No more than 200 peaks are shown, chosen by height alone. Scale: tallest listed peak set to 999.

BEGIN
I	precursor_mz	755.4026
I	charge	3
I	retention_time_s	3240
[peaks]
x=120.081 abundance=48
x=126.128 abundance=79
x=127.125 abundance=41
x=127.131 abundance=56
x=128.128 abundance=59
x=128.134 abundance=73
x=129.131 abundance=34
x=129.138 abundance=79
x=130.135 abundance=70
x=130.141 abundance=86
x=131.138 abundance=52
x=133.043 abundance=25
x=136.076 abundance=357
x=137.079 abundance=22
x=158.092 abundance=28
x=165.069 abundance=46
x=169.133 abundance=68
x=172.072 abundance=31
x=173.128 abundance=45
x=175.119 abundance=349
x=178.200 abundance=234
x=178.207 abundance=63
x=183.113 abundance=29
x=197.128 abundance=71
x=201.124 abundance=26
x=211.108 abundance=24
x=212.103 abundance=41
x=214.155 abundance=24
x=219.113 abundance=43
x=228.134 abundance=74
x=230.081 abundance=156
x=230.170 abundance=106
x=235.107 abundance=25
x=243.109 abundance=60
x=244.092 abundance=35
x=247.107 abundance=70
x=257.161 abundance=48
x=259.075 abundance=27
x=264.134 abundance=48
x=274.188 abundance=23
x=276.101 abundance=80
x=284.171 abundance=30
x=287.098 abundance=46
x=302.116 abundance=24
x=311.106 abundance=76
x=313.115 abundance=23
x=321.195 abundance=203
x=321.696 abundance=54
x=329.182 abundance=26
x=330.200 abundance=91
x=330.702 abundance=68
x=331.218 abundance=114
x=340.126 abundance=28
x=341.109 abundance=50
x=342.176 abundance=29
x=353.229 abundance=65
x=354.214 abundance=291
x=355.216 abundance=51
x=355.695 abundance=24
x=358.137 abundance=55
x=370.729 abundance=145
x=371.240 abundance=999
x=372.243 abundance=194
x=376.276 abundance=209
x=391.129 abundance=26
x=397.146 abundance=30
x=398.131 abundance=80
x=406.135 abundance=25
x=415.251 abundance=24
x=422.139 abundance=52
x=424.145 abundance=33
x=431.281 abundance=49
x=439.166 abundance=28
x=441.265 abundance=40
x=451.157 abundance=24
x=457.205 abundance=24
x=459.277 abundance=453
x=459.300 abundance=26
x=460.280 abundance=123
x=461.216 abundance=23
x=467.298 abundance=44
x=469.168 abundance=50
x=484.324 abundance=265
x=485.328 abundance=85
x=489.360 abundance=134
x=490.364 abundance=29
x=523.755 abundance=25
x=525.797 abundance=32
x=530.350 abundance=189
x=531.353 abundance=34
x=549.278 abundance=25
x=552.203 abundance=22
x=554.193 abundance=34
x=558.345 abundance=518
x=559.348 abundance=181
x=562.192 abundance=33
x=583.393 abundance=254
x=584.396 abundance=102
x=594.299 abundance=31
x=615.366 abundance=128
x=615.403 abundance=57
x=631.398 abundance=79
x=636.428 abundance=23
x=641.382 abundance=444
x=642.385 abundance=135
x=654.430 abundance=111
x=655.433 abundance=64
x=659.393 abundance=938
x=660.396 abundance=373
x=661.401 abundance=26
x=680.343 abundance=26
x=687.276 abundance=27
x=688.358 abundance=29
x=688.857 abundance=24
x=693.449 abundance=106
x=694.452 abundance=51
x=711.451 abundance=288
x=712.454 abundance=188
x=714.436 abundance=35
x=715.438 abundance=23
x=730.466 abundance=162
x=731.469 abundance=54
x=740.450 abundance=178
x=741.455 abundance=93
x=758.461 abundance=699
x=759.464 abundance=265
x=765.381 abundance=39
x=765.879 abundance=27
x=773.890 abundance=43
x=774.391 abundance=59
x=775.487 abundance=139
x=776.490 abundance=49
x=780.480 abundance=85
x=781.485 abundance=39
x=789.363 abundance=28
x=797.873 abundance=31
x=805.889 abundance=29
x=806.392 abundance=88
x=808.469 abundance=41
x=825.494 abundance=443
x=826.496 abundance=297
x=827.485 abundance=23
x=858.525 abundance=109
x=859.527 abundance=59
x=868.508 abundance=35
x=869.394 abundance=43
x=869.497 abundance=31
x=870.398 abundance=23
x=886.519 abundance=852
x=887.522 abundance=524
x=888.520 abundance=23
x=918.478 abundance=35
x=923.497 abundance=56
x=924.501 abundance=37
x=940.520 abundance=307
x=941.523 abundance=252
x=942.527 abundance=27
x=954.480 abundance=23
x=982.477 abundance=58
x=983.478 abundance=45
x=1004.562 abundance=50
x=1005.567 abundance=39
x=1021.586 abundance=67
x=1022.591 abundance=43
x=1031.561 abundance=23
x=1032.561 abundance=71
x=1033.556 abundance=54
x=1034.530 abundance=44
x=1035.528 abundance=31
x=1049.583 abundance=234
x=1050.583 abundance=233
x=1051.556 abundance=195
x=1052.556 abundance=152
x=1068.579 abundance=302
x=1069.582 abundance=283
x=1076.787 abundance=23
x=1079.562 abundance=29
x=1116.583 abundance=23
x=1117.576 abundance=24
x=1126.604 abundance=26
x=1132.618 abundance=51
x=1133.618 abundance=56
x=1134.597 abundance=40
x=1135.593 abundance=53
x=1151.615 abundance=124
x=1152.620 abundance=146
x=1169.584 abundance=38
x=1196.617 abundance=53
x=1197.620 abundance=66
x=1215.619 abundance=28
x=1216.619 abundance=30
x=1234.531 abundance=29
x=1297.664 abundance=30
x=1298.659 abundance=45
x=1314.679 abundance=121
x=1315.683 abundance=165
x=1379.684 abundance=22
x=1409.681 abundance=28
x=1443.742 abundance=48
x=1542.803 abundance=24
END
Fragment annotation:
| m/z | ion |
|---|---|
| 175.119 | y(1) |
| 274.188 | y(2) |
| 371.240 | y(3) |
| 484.324 | y(4) |
| 583.393 | y(5) |
| 654.430 | y(6) |
| 711.451 | y(7) |
| 825.494 | y(8) |
| 940.520 | y(9) |
| 1068.579 | y(10) |
| 1215.619 | y(11) |
| 331.218 | b(1) |
| 459.277 | b(2) |
| 558.345 | b(3) |
| 659.393 | b(4) |
| 758.461 | b(5) |
| 886.519 | b(6) |
| 1049.583 | b(7) |
| 1196.617 | b(8) |
| 158.092 | y(1)-NH3 |
| 257.161 | y(2)-NH3 |
| 353.229 | y(3)-H2O |
| 354.214 | y(3)-NH3 |
| 467.298 | y(4)-NH3 |
| 808.469 | y(8)-NH3 |
| 923.497 | y(9)-NH3 |
| 1051.556 | y(10)-NH3 |
| 1151.615 | y(11)-CH4SO |
| 1314.679 | y(12)-CH4SO |
| 441.265 | b(2)-H2O |
| 641.382 | b(4)-H2O |
| 740.450 | b(5)-H2O |
| 868.508 | b(6)-H2O |
| 869.497 | b(6)-NH3 |
| 1032.561 | b(7)-NH3 |
| 1132.618 | b(8)-CH4SO |
| 431.281 | a(2) |
| 530.350 | a(3) |
| 631.398 | a(4) |
| 730.466 | a(5) |
| 858.525 | a(6) |
| 1021.586 | a(7) |
| 169.133 | int(PV-CO) |
| 172.072 | int(NG) |
| 173.128 | int(VT-CO) |
| 183.113 | int(VT-H2O) |
| 197.128 | int(PV) |
| 201.124 | int(VT) |
| 228.134 | int(QV) |
| 243.109 | int(NGA) |
| 244.092 | int(QD) |
| 276.101 | int(M(+15.99)Q) |
| 287.098 | int(DNG) |
| 311.106 | int(YM(+15.99)) |
| 329.182 | int(QVT) |
| 342.176 | int(NGAV) |
| 358.137 | int(QDN) |
| 391.129 | int(M(+15.99)QD) |
| 439.166 | int(QYM(+15.99)) |
| 554.193 | int(YM(+15.99)QD) |
| 136.076 | Y immonium |
| 230.170 | tag ion |
| 126.128 | reporter |
| 127.125 | reporter |
| 127.131 | reporter |
| 128.128 | reporter |
| 128.134 | reporter |
| 129.131 | reporter |
| 129.138 | reporter |
| 130.135 | reporter |
| 130.141 | reporter |
| 131.138 | reporter |
| 137.079 | Y immonium isotope |
| 355.216 | y(3)-NH3 isotope |
| 372.243 | y(3) isotope |
| 460.280 | b(2) isotope |
| 485.328 | y(4) isotope |
| 531.353 | a(3) isotope |
| 559.348 | b(3) isotope |
| 584.396 | y(5) isotope |
| 642.385 | b(4)-H2O isotope |
| 655.433 | y(6) isotope |
| 660.396 | b(4) isotope |
| 661.401 | b(4) 2nd isotope |
| 712.454 | y(7) isotope |
| 731.469 | a(5) isotope |
| 741.455 | b(5)-H2O isotope |
| 759.464 | b(5) isotope |
| 826.496 | y(8) isotope |
| 859.527 | a(6) isotope |
| 887.522 | b(6) isotope |
| 888.520 | b(6) 2nd isotope |
| 924.501 | y(9)-NH3 isotope |
| 941.523 | y(9) isotope |
| 942.527 | y(9) 2nd isotope |
| 1022.591 | a(7) isotope |
| 1033.556 | b(7)-NH3 isotope |
| 1050.583 | b(7) isotope |
| 1052.556 | y(10)-NH3 isotope |
| 1069.582 | y(10) isotope |
| 1133.618 | b(8)-CH4SO isotope |
| 1152.620 | y(11)-CH4SO isotope |
| 1197.620 | b(8) isotope |
| 1216.619 | y(11) isotope |
| 1315.683 | y(12)-CH4SO isotope |
Likeliest peptide: (+229.16)-TQVTVQYM(+15.99)QDNGAVIPVR
Match probability: 0.99
PTMs: a TMT 6/10/11-plex tag on the N-terminus and oxidation on M8 | Mass error: +1.2 ppm | Intensity explained: 78% | Bonds covered: 17 of 17 | Source protein: S-adenosylmethionine synthase isoform type-1 (Mat1a, Q91X83) | Residues: 183-200 | Protein's organism: Mus musculus | Measured neutral mass: 2263.186 Da | Order not shown by the fragments: none

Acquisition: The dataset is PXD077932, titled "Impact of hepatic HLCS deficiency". This one is from Mus musculus. Experimental condition: run type: fraction series; material: liver; genotype: Hlcs floxed; time: 24 h fasted; tmt mix: eGFP-injected control and iCre-injected Hlcs liver knockout; fraction: 15. enzyme=trypsin. Spectra were acquired by HCD fragmentation; the instrument was Orbitrap Fusion Lumos.